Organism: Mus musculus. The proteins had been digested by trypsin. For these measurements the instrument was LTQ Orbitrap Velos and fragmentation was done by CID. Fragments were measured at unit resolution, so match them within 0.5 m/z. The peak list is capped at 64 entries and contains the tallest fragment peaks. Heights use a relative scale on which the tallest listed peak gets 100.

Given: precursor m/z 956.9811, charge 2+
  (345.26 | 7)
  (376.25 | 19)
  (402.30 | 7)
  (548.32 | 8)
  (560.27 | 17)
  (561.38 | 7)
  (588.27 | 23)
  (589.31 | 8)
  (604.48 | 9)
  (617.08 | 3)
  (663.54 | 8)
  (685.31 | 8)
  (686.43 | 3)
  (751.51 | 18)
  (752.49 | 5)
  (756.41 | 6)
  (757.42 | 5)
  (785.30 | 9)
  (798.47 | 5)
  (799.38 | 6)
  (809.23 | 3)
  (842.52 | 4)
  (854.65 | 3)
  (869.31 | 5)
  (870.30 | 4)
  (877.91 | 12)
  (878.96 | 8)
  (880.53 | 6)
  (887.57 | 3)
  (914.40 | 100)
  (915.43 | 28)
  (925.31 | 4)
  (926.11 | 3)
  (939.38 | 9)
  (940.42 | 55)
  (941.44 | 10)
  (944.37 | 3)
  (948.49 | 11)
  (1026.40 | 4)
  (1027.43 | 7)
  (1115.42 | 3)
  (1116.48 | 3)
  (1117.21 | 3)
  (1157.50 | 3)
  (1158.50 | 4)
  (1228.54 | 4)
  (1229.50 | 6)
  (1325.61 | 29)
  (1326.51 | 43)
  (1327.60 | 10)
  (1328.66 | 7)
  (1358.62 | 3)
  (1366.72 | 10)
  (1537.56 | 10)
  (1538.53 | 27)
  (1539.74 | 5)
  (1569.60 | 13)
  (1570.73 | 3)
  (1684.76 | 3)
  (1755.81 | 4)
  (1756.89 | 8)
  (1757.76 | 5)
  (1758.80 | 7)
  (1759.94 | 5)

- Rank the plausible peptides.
  1) (+229.16)-DGWPAMC(+125.05)IHGDK(+229.16)	99%

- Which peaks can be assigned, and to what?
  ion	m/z
y1	376.25
y3	548.32
y5	798.47
y6	1026.40
y7	1157.50
y9	1325.61
y9++	663.54
y11++	785.30
b1	345.26
b2	402.30
b3	588.27
b7	1115.42
b11	1537.56
b6-H2O	869.31
a3	560.27
y4 or b4	685.31
b3 isotope	589.31
b7 isotope	1116.48

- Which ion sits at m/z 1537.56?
  m/z 1537.56: b11, the first 11 residues (DGWPAMCIHGD), charge 1+.